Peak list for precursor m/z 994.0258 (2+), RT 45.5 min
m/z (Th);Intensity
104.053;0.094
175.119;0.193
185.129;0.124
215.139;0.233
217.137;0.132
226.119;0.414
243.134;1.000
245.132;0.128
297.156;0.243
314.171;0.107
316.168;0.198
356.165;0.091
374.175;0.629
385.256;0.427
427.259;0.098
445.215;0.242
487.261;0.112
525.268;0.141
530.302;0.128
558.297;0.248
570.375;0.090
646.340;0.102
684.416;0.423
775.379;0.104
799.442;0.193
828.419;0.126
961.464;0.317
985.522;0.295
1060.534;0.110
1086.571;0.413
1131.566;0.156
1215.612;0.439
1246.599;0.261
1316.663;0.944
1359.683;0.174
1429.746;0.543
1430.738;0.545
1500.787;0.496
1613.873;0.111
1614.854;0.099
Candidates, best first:
1. LEMLALTETWDNGKPIR (firm, 99%)
PTMs: none; Theoretical neutral mass: 1986.0244 Da; Error: +6.3 ppm; Bond coverage: 13 of 16
Annotated peaks:
  104.053 Imm-M
  175.119 y1
  185.129 internal LA
  215.139 a2
  217.137 internal ML-CO
  243.134 b2
  245.132 internal ML
  316.168 internal MLA
  356.165 b3-H2O
  374.175 b3
  385.256 y3
  445.215 internal EMLA
  487.261 b4
  530.302 a5
  558.297 b5
  570.375 y5
  684.416 y6
  799.442 y7
  985.522 y8
  1086.571 y9
  1215.612 y10
  1316.663 y11
  1429.746 y12
  1430.738 y12 iso1
  1500.787 y13
  1613.873 y14
Likely co-fragmented peptide: DDTPQALDAVWEEEQIK, 2+, precursor 993.97. Ions: y5 646.340, y6 775.379, y7 961.464, y8 1060.534, y9 1131.566, y10 1246.599, y11 1359.683

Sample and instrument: Protease: trypsin. Spectra were acquired on Q Exactive.